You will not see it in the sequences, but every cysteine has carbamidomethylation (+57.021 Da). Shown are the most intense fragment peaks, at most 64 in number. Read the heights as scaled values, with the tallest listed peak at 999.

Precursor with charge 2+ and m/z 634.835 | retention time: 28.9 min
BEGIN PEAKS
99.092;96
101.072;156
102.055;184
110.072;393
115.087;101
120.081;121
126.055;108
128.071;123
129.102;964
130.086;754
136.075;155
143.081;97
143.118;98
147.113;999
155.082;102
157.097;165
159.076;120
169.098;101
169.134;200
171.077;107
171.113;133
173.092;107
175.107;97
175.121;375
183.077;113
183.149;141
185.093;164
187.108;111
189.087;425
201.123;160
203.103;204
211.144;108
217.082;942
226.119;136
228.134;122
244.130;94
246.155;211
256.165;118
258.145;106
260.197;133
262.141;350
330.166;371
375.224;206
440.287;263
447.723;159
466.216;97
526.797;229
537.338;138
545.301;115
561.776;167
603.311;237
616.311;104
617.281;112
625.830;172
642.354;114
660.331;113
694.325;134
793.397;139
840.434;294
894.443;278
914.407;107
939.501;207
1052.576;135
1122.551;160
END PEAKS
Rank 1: SELVGRHDLDK
Conf.: 99%
Modified residues: none; Formula: C53H89N17O19; Monoisotopic mass: 1267.6521 Da; Matched intensity: 58%; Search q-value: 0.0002; Protein: Cytochrome c oxidase assembly protein COX20, mitochondrial (C26B2.7, Q18196); Protein positions: 67-77; Species: Caenorhabditis elegans; Measured neutral mass: 1267.655 Da; Order not shown by the fragments: S1-E2, G5-R6, H7-D8
Assigned peaks:
BEGIN PEAKS
99.092;96 [none]
101.072;156 [none]
102.055;184 [Imm-E]
110.072;393 [Imm-H]
115.087;101 [none]
120.081;121 [none]
126.055;108 [none]
128.071;123 [none]
129.102;964 [y1-H2O]
130.086;754 [y1-NH3]
136.075;155 [none]
143.081;97 [none]
143.118;98 [none]
147.113;999 [y1]
155.082;102 [none]
157.097;165 [internal-VG]
159.076;120 [none]
169.098;101 [none]
169.134;200 [none]
171.077;107 [none]
171.113;133 [none]
173.092;107 [none]
175.107;97 [none]
175.121;375 [none]
183.077;113 [none]
183.149;141 [none]
185.093;164 [none]
187.108;111 [none]
189.087;425 [a2]
201.123;160 [none]
203.103;204 [none]
211.144;108 [none]
217.082;942 [b2]
226.119;136 [none]
228.134;122 [none]
244.130;94 [y2-H2O]
246.155;211 [none]
256.165;118 [none]
258.145;106 [none]
260.197;133 [none]
262.141;350 [y2]
330.166;371 [b3]
375.224;206 [y3]
440.287;263 [none]
447.723;159 [b8 2+]
466.216;97 [internal-GRHD]
526.797;229 [y9 2+]
537.338;138 [none]
545.301;115 [none]
561.776;167 [b10 2+]
603.311;237 [none]
616.311;104 [none]
617.281;112 [none]
625.830;172 [precursor-H2O 2+]
642.354;114 [b6]
660.331;113 [none]
694.325;134 [none]
793.397;139 [none]
840.434;294 [y7]
894.443;278 [b8]
914.407;107 [none]
939.501;207 [y8]
1052.576;135 [y9]
1122.551;160 [b10]
END PEAKS

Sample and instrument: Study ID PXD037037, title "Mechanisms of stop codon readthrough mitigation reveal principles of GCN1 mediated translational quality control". The study covers Caenorhabditis elegans and Homo sapiens. Digestion protease: trypsin. Recorded with HCD fragmentation (instrument: Q Exactive HF).